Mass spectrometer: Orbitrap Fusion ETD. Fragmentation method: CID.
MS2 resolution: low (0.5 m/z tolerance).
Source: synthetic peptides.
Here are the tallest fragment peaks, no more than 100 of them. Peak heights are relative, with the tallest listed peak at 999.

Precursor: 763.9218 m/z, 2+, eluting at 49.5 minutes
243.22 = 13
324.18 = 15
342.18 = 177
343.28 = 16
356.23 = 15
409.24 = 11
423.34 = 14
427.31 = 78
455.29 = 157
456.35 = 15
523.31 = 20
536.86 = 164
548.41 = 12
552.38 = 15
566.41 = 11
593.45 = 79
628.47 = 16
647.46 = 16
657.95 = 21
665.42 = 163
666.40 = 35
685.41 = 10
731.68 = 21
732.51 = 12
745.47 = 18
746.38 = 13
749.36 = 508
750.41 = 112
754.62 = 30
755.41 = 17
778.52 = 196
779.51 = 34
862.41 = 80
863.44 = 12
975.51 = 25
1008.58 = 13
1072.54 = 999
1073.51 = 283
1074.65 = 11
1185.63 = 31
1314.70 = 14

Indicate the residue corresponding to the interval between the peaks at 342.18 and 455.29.
Gap of 113.11 observed, consistent with residue mass 113.08 for leucine or isoleucine (L/I).

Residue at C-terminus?
R, that is, arginine.

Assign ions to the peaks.
1072.54 is y9, 749.36 is y6, 1073.51 is y9+i, 778.52 is b7, 342.18 is b3, 536.86 is y9^2, 665.42 is b6, 455.29 is b4, 750.41 is y6+i, 862.41 is y7, 593.45 is y10^2, 427.31 is a4, 666.40 is b6+i, 779.51 is b7+i, 1185.63 is y10, 975.51 is y8, 657.95 is y11^2, 456.35 is b4+i, 552.38 is b5, 863.44 is y7+i

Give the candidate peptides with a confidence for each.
{"VLEIPLLPENSM(+15.99)R": "99%"}

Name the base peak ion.
That peak, m/z 1072.54, is y9: the last 9 residues (PLLPENSMR), charge 1+.

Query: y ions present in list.
y6, y7, y8, y9, y10 and y11.